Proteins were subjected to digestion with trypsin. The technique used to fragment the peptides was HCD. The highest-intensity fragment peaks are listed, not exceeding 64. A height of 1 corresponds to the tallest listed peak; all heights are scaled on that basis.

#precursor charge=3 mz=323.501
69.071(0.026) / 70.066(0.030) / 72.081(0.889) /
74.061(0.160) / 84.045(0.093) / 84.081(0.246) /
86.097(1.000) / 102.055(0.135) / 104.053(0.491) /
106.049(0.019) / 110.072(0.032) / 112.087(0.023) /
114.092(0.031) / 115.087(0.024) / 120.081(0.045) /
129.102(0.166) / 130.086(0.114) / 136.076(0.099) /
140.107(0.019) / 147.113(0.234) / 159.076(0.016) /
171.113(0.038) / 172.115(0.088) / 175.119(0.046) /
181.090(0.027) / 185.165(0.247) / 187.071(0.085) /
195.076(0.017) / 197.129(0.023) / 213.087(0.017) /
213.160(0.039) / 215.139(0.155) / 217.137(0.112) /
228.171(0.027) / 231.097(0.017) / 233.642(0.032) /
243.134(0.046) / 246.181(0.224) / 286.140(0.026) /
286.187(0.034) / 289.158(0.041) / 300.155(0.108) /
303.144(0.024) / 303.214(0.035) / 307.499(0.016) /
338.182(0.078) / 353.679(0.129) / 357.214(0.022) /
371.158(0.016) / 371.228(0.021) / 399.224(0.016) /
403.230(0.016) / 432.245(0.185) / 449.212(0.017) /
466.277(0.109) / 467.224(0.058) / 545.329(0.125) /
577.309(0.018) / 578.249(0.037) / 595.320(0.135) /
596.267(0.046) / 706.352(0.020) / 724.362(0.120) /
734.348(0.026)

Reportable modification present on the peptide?
None.

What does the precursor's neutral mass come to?
Using (m/z − 1.00728) × 3, the mass is 967.481 Da.

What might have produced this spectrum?
1) MLEEYRK - high

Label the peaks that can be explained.
y1++ 74.061; imm. E-H2O 84.045; imm. K-NH3 84.081; imm. L/I 86.097; imm. E 102.055; imm. M 104.053; imm. R-NH3 112.087; y1-H2O 129.102; y1-NH3 130.086; imm. Y 136.076; y1 147.113; int LE-CO 215.139; a2 217.137; y3++ 233.642; int LE 243.134; y2-NH3 286.187; y4-H2O++ 289.158; y2 303.214; y5-H2O++ 353.679; int EYR 449.212; y3 466.277; y4-H2O 577.309; y4 595.320; y5-H2O 706.352; y5 724.362

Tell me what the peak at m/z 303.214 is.
The m/z 303.214 peak is y2, meaning the last 2 residues (RK), charge 1+.

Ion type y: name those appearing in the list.
y1, y2, y3, y4 and y5.

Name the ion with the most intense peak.
The peak at m/z 86.097 is assigned to imm. L/I, which represents the immonium ion of leucine or isoleucine.